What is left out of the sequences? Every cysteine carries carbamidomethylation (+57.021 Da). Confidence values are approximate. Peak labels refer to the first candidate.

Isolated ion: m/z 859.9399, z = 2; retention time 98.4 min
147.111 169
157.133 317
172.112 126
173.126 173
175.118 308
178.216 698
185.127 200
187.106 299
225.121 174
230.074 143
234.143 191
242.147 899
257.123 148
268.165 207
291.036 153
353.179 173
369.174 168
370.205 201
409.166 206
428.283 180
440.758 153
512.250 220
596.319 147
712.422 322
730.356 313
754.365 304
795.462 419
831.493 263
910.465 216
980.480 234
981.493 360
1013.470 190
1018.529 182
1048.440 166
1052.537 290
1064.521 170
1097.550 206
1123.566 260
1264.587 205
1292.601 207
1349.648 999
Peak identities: 1349.648 -> y13 | 242.147 -> b2 | 981.493 -> y9 | 730.356 -> y14-H2O++ | 754.365 -> y6 | 1052.537 -> y10 | 1123.566 -> y11 | 512.250 -> y4 | 910.465 -> y8 | 370.205 -> b3 | 225.121 -> b2-NH3 | 353.179 -> b3-NH3 | 147.111 -> y1 | 369.174 -> internal PEAA
Hits: {"LQQPEAAAGVLEYAMK": "99%"}
Mods: none; Calculated monoisotopic mass: 1717.8709 Da; Precursor mass error: -3.3 ppm; Cleavages seen: 9 of 15; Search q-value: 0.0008; Protein match: Serine/threonine-protein kinase mTOR (MTOR, P42345); Species: Homo sapiens; Order taken from the database: L1-Q2, P4-E5, G9-V10, L11-E12, Y13-M15

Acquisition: The sample originates from Homo sapiens. Sample details: material: retinal pigment epithelium, organelle-enriched fraction; clinical group: no AMD (Minnesota Grading System stage 1). Protease: trypsin. The peptides were measured on Orbitrap Fusion Lumos.